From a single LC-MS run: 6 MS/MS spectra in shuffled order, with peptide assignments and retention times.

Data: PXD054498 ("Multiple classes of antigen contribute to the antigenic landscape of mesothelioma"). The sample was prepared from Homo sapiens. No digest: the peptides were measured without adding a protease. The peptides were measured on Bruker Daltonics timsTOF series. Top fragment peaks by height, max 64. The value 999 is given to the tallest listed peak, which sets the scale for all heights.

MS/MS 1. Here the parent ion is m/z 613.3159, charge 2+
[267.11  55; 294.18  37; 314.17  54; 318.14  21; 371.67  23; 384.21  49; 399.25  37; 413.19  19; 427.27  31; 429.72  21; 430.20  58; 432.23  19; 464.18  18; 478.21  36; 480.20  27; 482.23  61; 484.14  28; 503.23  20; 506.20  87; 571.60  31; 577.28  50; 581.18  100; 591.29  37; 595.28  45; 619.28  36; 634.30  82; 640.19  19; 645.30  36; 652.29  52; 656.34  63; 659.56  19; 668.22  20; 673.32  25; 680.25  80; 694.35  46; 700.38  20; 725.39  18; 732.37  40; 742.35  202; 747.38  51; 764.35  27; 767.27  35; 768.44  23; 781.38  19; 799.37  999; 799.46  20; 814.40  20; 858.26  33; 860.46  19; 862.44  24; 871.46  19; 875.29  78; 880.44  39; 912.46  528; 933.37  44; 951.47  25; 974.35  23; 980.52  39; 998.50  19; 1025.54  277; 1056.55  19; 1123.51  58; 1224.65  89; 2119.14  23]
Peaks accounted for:
799.37  y_7
912.46  y_8
1025.54  y_9
742.35  y_6
482.23  y_4
314.17  b_3
577.28  PYGMK internal
294.18  y_2
399.25  a_4
645.30  y_5
427.27  b_4
371.67  y_6²⁺
318.14  GPY internal
Likeliest peptide: AELLGPYGMKF
Est. probability: 0.99
Recorded at 45.1 min

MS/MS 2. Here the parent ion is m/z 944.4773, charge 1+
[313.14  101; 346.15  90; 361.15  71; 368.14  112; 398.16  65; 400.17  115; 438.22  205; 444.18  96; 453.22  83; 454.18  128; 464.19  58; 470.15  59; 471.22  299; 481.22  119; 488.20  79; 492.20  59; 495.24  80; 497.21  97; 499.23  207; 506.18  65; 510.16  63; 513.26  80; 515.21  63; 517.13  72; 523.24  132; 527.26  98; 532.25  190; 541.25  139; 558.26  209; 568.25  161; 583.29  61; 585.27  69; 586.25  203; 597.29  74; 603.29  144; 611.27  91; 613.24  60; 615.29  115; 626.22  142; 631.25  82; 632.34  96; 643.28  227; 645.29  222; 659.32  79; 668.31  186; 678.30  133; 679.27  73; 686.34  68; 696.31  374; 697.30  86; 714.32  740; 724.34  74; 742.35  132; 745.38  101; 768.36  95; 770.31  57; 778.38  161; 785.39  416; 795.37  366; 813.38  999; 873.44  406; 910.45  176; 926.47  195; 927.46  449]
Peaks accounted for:
813.38  b_8
714.32  b_7
927.46  parent-NH3
785.39  a_8
873.44  y_8
696.31  b_7-H2O
795.37  b_8-H2O
643.28  PGSWSQ internal
558.26  a_6
499.23  b_5
586.25  b_6
926.47  parent-H2O
568.25  b_6-H2O
481.22  b_5-H2O
313.14  b_4
632.34  y_5
697.30  b_7-NH3
361.15  SWS internal
515.21  PGSWS internal
Likeliest peptide: APGSWSQVL
Est. probability: 0.99
Recorded at 38.3 min

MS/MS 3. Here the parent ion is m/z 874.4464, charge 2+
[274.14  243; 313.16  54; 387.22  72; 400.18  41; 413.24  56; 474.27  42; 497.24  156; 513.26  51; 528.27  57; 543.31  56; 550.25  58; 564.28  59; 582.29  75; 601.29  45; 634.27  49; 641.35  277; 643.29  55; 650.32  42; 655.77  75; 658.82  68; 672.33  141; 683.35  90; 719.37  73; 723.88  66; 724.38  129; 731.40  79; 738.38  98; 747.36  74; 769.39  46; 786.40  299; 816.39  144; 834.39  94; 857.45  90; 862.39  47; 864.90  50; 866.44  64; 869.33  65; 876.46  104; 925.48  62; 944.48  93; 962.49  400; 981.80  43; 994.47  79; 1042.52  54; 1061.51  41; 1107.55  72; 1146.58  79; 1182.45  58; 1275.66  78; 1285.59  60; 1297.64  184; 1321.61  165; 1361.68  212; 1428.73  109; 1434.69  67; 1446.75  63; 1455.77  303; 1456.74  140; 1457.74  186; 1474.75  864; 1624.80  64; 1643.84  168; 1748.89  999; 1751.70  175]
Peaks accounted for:
1474.75  b_14
962.49  b_9
786.40  y_8
641.35  b_6
274.14  y_3
1361.68  b_13
1457.74  b_14-NH3
672.33  y_7-NH3
1456.74  b_14-H2O
944.48  b_9-H2O
857.45  b_8-H2O
1146.58  b_11
1107.55  y_11
387.22  y_4
1434.69  y_14
1624.80  b_16-H2O
1446.75  a_14
528.27  b_5
413.24  b_4
1042.52  b_10-NH3
513.26  PSQSL internal
769.39  y_8-NH3
474.27  y_5
400.18  SPSQ internal
Likeliest peptide: ANKVDLSFSPSQSLPAS
Est. probability: 0.99
Recorded at 32.2 min

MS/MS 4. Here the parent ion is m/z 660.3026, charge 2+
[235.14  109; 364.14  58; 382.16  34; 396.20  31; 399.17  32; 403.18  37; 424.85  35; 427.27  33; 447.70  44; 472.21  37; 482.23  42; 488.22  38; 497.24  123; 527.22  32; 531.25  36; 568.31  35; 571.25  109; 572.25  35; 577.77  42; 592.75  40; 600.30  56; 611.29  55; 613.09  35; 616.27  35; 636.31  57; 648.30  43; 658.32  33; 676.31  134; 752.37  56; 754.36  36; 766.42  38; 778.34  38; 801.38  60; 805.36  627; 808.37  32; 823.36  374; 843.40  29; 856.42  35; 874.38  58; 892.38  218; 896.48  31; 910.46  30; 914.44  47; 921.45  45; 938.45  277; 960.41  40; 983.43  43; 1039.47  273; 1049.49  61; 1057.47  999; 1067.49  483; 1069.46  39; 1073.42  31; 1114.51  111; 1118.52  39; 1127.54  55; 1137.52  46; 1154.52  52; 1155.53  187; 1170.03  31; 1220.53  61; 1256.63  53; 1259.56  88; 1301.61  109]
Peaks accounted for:
1057.47  y_9
805.36  y_7-H2O
1067.49  b_9
823.36  y_7
938.45  b_8
1039.47  y_9-H2O
676.31  PHPGTW internal
497.24  b_4
571.25  PGTWE internal
1220.53  y_10
1049.49  b_9-H2O
364.14  y_3-H2O
752.37  b_7
1154.52  b_10
577.77  b_10²⁺
960.41  y_8
572.25  PGTWE internal+i
382.16  y_3
910.46  a_8
Likeliest peptide: VYPHPGTWESF
Est. probability: 0.99
Recorded at 32.4 min

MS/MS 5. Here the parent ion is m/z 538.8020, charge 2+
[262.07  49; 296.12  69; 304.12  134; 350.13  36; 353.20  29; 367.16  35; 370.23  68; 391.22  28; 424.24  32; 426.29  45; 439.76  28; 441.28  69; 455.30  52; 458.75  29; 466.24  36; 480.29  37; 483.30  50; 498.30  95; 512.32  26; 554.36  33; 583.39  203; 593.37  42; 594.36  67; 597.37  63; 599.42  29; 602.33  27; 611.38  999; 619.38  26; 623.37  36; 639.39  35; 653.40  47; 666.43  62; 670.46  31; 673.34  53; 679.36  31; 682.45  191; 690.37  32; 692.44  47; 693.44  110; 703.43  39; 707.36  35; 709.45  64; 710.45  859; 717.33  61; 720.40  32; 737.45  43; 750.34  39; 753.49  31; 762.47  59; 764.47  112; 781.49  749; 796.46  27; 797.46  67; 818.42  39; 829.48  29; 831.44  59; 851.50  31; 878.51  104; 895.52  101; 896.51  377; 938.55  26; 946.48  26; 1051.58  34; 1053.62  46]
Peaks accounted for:
611.38  b_6
710.45  b_7
781.49  b_8
583.39  a_6
682.45  a_7
764.47  b_8-NH3
878.51  b_9-NH3
895.52  b_9
498.30  b_5
296.12  y_2
441.28  b_4
594.36  b_6-NH3
692.44  b_7-H2O
593.37  b_6-H2O
480.29  b_5-H2O
350.13  y_3-NH3
367.16  y_3
707.36  y_7
424.24  b_4-NH3
753.49  a_8
Likeliest peptide: KQLAGLVANY
Est. probability: 0.99
Recorded at 24.8 min

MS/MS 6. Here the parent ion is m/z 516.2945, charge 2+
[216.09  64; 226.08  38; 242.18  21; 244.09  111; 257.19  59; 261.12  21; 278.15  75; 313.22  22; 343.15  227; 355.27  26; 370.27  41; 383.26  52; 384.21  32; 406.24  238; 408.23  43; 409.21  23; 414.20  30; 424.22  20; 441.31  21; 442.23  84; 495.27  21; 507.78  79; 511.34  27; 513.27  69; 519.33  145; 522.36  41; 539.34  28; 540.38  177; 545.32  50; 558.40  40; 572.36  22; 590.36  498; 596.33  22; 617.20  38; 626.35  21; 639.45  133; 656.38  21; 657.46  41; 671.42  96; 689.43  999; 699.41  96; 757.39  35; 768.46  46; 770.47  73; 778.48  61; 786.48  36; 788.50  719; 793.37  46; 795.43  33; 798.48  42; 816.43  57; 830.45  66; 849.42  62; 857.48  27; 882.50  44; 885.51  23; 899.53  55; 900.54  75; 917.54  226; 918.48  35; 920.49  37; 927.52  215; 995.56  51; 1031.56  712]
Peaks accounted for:
689.43  y_6
788.50  y_7
590.36  y_5
406.24  y_3
343.15  b_3
917.54  y_8
519.33  y_4
244.09  b_2
442.23  b_4
507.78  parent-NH3²⁺
278.15  y_2
513.27  b_5
216.09  a_2
257.19  KK internal
899.53  y_8-H2O
383.26  VVAI internal
370.27  IKK internal
226.08  b_2-H2O
313.22  AIK internal
626.35  b_6
261.12  y_2-NH3
242.18  IK internal
441.31  AIKK internal
424.22  b_4-H2O
Likeliest peptide: NEVVAIKKM
Est. probability: 0.99
Recorded at 13.6 min